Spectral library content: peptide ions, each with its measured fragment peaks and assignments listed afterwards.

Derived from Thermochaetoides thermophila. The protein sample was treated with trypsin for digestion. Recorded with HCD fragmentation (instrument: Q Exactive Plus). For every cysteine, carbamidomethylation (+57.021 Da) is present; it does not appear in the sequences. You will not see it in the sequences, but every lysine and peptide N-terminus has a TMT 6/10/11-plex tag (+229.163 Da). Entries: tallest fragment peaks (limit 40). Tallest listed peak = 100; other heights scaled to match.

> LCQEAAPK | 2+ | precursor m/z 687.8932
ion at 173.462, 5 | ion at 173.472, 7
ion at 230.170, 58 [cleaved tag] | ion at 248.180, 4
ion at 301.206, 12 | ion at 315.258, 18 [a1]
ion at 343.253, 26 [b1] | ion at 372.280, 4
ion at 376.275, 16 [y1] | ion at 400.274, 16
ion at 472.325, 4 | ion at 473.327, 100 [y2]
ion at 475.288, 4 [a2] | ion at 503.284, 15 [b2]
ion at 544.364, 23 [y3] | ion at 603.349, 8 [a3]
ion at 615.402, 25 [y4] | ion at 631.343, 14 [b3]
ion at 678.887, 6 [parent-H2O++] | ion at 679.380, 14 [parent-NH3++]
ion at 732.391, 10 [a4] | ion at 744.445, 15 [y5]
ion at 760.384, 37 [b4] | ion at 803.427, 5 [a5]
ion at 831.421, 47 [b5] | ion at 855.476, 4 [y6-NH3]
ion at 872.503, 10 [y6] | ion at 874.464, 11 [a6]
ion at 902.458, 74 [b6] | ion at 976.550, 30
ion at 1017.523, 5 | ion at 1032.533, 27 [y7]
ion at 1075.614, 4 | ion at 1145.614, 13
ion at 1199.629, 5 | ion at 1200.630, 6
ion at 1202.641, 4 | ion at 1216.652, 24
ion at 1217.652, 70 | ion at 1220.664, 44
How sure: very strong

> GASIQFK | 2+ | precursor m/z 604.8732
ion at 110.071, 9 | ion at 159.091, 4
ion at 173.149, 5 | ion at 173.465, 7
ion at 230.170, 48 [cleaved tag] | ion at 248.180, 15
ion at 287.191, 5 [b1] | ion at 330.233, 4 [a2]
ion at 358.228, 7 [b2] | ion at 376.275, 21 [y1]
ion at 388.253, 5 | ion at 416.249, 21
ion at 434.260, 10 | ion at 445.260, 13 [b3]
ion at 455.234, 9 | ion at 477.323, 6
ion at 523.343, 10 [y2] | ion at 530.350, 6 [a4]
ion at 558.345, 11 [b4] | ion at 562.354, 97
ion at 564.355, 10 | ion at 569.289, 4
ion at 588.334, 63 | ion at 595.869, 7 [parent-H2O++]
ion at 651.402, 14 [y3] | ion at 673.335, 8
ion at 676.834, 4 | ion at 686.403, 18 [b5]
ion at 764.488, 5 [y4] | ion at 772.403, 10
ion at 833.472, 7 [b6] | ion at 851.520, 10 [y5]
ion at 922.557, 4 [y6] | ion at 979.578, 12
ion at 1036.605, 5 | ion at 1050.615, 4
ion at 1051.613, 7 | ion at 1052.618, 11
ion at 1053.623, 42 | ion at 1054.622, 100
How sure: very strong

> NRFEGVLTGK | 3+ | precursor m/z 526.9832
ion at 110.071, 5 | ion at 173.469, 7
ion at 230.170, 9 [cleaved tag] | ion at 248.181, 3
ion at 250.660, 6 [b2++] | ion at 374.718, 7
ion at 376.275, 8 [y1] | ion at 388.715, 13 [b4++]
ion at 408.713, 4 [b5-NH3++] | ion at 417.226, 10 [b5++]
ion at 433.296, 32 [y2] | ion at 452.762, 19
ion at 466.760, 11 [b6++] | ion at 509.304, 7
ion at 512.309, 7 | ion at 520.980, 7 [parent-H2O+++]
ion at 521.312, 8 [parent-NH3+++] | ion at 523.303, 16 [b7++]
ion at 534.343, 51 [y3] | ion at 573.824, 5 [b8++]
ion at 611.342, 5 | ion at 630.355, 3 [b3-NH3]
ion at 647.428, 22 [y4] | ion at 675.391, 7
ion at 702.398, 8 | ion at 702.897, 10
ion at 710.907, 39 | ion at 711.407, 100
ion at 725.904, 3 | ion at 759.401, 3 [b4-NH3]
ion at 803.518, 12 [y6] | ion at 816.419, 20 [b5-NH3]
ion at 833.447, 4 [b5] | ion at 887.492, 4
ion at 904.519, 7 [a6] | ion at 915.487, 16 [b6-NH3]
ion at 932.510, 10 [b6] | ion at 1028.575, 4 [b7-NH3]
ion at 1045.597, 4 [b7] | ion at 1264.679, 4
How sure: very strong